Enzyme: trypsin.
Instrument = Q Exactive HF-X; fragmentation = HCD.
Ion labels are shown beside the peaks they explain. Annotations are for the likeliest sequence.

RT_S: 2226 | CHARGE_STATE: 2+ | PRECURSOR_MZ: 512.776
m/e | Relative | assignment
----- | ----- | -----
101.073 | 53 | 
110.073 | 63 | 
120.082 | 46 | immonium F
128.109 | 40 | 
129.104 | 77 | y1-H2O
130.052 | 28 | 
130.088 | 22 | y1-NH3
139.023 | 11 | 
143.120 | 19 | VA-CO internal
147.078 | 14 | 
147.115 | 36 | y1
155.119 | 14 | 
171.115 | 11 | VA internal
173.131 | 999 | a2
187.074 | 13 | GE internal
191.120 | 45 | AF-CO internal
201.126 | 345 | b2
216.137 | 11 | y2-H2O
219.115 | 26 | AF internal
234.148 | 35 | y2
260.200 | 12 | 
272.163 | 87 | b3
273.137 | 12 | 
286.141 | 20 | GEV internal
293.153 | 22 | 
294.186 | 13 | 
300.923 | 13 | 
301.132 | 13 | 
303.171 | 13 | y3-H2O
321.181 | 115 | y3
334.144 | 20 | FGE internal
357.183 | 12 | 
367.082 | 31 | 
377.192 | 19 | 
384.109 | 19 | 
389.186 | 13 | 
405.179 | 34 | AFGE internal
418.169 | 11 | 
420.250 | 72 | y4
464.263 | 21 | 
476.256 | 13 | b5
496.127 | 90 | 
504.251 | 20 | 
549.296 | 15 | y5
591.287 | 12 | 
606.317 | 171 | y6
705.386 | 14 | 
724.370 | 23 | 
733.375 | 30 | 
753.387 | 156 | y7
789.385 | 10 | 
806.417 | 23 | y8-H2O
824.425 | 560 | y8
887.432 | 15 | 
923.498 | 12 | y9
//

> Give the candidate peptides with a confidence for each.
TVAFGEVSSK - confident

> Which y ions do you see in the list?
y1, y2, y3, y4, y5, y6, y7, y8 and y9.

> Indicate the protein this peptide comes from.
Aminopeptidase P family protein (KII88_07060, A0AB35G0I1, Leuconostoc gelidum), residues 239 to 248.